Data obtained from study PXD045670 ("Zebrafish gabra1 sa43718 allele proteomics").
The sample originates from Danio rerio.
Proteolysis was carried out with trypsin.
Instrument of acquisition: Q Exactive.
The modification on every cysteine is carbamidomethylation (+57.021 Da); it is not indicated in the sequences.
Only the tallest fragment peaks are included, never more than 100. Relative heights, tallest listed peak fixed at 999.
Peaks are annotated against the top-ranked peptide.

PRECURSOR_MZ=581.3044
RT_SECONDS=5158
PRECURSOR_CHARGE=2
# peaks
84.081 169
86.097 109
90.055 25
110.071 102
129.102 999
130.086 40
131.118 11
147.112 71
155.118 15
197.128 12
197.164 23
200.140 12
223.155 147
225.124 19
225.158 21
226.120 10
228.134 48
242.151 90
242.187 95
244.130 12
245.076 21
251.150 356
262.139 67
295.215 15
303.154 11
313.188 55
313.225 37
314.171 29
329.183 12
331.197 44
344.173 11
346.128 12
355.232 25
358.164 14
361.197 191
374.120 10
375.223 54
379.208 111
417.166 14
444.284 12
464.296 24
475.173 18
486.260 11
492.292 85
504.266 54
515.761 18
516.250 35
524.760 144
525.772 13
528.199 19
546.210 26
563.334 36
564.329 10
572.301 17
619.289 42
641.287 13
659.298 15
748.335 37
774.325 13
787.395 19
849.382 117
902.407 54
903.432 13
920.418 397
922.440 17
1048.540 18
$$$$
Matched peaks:
y1-H2O: 129.102
y8: 920.418
immonium K-NH3: 84.081
y9²⁺: 524.760
y7: 849.382
immonium L/I: 86.097
b2: 242.187
y1: 147.112
y2: 262.139
y4: 504.266
y3: 375.223
y8-H2O: 902.407
y5: 619.289
y1-NH3: 130.086
y6: 748.335
b3: 313.225
y9-NH3²⁺: 516.250
b2-NH3: 225.158
precursor-H2O²⁺: 572.301
b3-H2O: 295.215
y2-H2O: 244.130
int(EDE): 374.120
Proposed sequence: LKATEDELDK - 99%
Elemental formula: C49H84N12O20 | Calculated monoisotopic mass: 1160.5925 Da | Mass error: +1.5 ppm | Matched intensity: 59% | Cleavages seen: 9 of 9 | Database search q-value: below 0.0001 | Precursor neutral mass: 1160.594 Da